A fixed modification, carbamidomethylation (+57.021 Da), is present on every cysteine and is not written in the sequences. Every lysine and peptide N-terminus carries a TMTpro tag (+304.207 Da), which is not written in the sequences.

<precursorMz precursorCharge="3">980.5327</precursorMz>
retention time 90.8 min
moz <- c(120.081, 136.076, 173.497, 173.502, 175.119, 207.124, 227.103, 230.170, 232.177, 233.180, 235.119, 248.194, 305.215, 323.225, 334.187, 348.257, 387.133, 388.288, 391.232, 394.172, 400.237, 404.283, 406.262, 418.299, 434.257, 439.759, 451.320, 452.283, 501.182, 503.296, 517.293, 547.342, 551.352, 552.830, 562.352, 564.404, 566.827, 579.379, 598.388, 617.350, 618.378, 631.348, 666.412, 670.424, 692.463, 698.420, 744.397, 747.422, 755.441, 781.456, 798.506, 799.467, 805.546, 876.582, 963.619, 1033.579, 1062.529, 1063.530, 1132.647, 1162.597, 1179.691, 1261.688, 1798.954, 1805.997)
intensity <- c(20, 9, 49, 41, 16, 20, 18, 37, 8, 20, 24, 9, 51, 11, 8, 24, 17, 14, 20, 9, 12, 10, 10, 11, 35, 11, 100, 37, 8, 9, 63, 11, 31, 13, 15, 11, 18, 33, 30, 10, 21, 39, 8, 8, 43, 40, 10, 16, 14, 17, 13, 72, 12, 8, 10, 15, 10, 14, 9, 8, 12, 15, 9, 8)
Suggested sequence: FVFTPHVEPECLSESAILQK
How sure: confident, 99%
Formula: C122[13C]14H213N27[15N]4O38S | Monoisotopic mass: 2938.5760 Da | Precursor error: +0.1 ppm | Backbone bonds with an ion: 15 of 19 | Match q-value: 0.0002 | Measured neutral mass: 2938.576 Da | Residues whose order the peaks leave open: P5-H6, P9-E10, C11-L12, S13-E14
Fragment ions: y1 451.320 | y2 579.379 | y3 692.463 | y4 805.546 | y5 876.582 | y6 963.619 | y8 1179.691 | b1 452.283 | b2 551.352 | b3 698.420 | b4 799.467 | b6 1033.579 | b6^2 517.293 | b7 1132.647 | b7^2 566.827 | b8 1261.688 | b8^2 631.348 | b10^2 744.397 | y2-NH3 562.352 | b4-H2O 781.456 | a3 670.424 | PH-CO internal 207.124 | EP internal 227.103 | PH internal 235.119 | PHV internal 334.187 | PEC internal 387.133 | immonium F 120.081 | intact tag 305.215

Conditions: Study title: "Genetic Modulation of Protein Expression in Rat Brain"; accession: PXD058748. Source organism: Rattus norvegicus. Sample details: material: whole brain. For digestion, trypsin was used. MS2 spectra: HCD, acquired on Orbitrap Fusion.